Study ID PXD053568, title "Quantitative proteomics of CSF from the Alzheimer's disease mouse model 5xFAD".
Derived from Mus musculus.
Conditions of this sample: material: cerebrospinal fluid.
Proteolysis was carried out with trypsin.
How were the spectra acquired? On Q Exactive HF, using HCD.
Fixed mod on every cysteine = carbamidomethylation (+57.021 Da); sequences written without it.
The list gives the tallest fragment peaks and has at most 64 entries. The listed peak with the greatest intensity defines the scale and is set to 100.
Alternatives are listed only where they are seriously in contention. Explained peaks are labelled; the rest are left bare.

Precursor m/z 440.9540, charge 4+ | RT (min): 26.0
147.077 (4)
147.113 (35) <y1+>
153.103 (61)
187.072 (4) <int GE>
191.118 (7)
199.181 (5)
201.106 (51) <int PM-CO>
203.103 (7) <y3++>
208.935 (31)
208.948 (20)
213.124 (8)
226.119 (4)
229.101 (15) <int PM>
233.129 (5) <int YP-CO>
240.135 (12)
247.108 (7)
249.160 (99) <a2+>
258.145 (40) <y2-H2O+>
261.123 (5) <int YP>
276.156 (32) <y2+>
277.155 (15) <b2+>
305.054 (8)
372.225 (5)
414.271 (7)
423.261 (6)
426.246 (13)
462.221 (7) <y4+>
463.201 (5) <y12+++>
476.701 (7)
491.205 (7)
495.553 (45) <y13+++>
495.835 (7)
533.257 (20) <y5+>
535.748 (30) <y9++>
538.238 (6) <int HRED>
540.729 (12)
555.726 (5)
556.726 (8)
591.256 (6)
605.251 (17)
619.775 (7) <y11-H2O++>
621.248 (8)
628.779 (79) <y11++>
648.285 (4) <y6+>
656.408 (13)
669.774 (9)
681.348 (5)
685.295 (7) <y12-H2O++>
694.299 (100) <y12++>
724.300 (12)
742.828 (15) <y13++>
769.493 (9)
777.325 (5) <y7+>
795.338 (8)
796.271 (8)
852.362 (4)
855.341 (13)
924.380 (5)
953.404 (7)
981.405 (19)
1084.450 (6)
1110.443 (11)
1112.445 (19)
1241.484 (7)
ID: IYPMGEHREDAGEEK
How sure: almost certain, 99%
Modifications: none; Chemical formula: C74H113N21O27S; Calculated monoisotopic mass: 1759.7835 Da; Error: +1.9 ppm; Explained intensity: 60%; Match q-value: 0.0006; Source protein: Secretogranin-1 (Chgb, P16014); Protein positions: 170-184; Organism: Mus musculus; Measured neutral mass: 1759.787 Da